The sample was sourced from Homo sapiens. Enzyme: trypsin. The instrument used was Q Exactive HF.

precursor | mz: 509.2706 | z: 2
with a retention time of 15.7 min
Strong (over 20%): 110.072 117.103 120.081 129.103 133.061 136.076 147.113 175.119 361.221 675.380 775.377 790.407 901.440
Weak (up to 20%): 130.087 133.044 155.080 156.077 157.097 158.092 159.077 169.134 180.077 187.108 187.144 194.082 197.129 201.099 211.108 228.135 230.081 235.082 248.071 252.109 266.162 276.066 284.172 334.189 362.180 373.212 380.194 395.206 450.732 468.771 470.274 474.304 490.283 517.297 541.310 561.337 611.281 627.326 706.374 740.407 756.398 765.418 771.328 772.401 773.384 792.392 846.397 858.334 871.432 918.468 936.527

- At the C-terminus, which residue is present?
  K = lysine.

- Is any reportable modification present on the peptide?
  None to report.

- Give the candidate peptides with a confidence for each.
  VQDLGRDSK - very strong, 98%

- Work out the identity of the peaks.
  y7 at 790.407, y1-H2O at 129.103, y6 at 675.380, y1 at 147.113, y8-NH3 at 901.440, y8-H2O++ at 450.732, b2 at 228.135, y8 at 918.468, y1-NH3 at 130.087, b2-NH3 at 211.108, b8 at 871.432, y7-NH3 at 773.384, y7-H2O at 772.401